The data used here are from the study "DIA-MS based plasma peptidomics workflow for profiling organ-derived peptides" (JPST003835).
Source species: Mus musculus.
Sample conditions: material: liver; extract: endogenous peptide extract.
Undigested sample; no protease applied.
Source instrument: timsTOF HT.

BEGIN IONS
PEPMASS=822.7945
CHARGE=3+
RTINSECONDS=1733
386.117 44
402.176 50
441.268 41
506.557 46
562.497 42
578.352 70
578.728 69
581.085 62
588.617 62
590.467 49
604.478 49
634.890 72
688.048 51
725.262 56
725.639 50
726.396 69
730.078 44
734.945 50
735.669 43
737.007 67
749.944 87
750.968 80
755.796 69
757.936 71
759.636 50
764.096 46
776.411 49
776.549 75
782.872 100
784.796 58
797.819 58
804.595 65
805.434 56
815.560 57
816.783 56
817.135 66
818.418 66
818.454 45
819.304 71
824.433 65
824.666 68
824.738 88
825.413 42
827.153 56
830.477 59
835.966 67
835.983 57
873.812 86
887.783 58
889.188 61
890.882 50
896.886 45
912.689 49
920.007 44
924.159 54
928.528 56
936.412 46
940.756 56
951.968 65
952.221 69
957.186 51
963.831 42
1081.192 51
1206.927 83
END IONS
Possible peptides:
#1 RELTKALNTKLDLSSLAYSGKGT - about even
#2 M(ox)KYLDRLSTSQLALERKLER - less likely
The fragments do not clearly separate these candidates.
Interpreted peaks, taking the likeliest candidate: [(578.352, "b10 2+"), (634.890, "b11 2+"), (816.783, "p-H2O 3+"), (835.983, "b15 2+"), (920.007, "y18 2+")]